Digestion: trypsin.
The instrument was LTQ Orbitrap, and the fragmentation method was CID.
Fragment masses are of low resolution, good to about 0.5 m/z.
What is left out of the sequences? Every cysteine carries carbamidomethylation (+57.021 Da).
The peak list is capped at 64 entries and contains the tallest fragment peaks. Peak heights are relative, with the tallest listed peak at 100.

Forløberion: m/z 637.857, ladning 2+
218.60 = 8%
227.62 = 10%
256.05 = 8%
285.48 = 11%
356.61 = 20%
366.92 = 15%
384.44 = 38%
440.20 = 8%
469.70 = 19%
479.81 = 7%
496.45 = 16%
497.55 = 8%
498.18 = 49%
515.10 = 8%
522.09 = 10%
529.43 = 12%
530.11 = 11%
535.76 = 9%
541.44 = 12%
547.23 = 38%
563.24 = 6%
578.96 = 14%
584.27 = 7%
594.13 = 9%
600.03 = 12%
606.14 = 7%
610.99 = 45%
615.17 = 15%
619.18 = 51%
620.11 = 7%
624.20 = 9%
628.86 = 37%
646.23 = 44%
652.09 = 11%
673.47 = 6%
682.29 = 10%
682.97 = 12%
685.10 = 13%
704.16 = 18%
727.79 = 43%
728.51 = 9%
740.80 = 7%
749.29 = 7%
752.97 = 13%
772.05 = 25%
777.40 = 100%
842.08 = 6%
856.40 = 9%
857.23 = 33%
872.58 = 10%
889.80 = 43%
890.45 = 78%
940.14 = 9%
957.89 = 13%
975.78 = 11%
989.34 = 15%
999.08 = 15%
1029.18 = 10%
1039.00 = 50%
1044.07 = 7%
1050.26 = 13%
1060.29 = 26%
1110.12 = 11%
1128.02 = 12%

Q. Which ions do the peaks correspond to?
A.
366.92  b4-H2O
498.18  b5
530.11  y5-NH3
547.23  y5
628.86  p-H2O++
646.23  y6
777.40  y7
857.23  b8
890.45  y8
989.34  y9
1060.29  y10

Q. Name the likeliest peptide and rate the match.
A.
* VDAVLMVETVAK, probability 0.99

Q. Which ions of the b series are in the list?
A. b5 and b8.

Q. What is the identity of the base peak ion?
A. m/z 777.40 is identified as y7, representing the last 7 residues (MVETVAK), charge 1+.

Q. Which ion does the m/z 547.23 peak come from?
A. m/z 547.23: y5, the last 5 residues (ETVAK), charge 1+.

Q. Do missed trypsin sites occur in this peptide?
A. No missed cleavages.